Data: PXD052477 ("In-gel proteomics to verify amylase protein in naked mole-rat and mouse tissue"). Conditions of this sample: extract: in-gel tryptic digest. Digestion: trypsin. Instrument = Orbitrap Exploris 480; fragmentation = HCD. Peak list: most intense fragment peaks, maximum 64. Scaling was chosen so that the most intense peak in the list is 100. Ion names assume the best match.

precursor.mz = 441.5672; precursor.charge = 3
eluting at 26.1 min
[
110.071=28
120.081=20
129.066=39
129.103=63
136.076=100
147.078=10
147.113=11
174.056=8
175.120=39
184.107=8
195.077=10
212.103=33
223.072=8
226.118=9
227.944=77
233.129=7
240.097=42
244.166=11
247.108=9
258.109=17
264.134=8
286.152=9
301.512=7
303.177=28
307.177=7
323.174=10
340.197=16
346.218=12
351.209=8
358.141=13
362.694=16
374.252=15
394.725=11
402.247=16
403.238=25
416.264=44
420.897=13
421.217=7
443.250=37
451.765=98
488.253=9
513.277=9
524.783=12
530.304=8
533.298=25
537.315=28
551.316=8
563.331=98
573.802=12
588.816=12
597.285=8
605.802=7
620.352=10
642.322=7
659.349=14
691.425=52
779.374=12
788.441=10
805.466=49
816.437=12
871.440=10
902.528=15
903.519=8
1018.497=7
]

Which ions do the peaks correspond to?
120.08  F immonium
136.08  Y immonium
175.12  y1
184.11  internal PN-CO
212.10  internal PN
240.10  b2-H2O
258.11  b2
286.15  y2-NH3
301.51  y7^3
303.18  y2
340.20  internal PNK
346.22  y5^2
394.73  y6-NH3^2
403.24  y6^2
416.26  y3
443.25  y7-NH3^2
451.77  y7^2
524.78  y8-NH3^2
533.30  y8^2
563.33  y4
588.82  y9-NH3^2
691.43  y5
788.44  y6-NH3
805.47  y6
902.53  y7

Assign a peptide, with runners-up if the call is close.
EQYPNKFIQR - 99%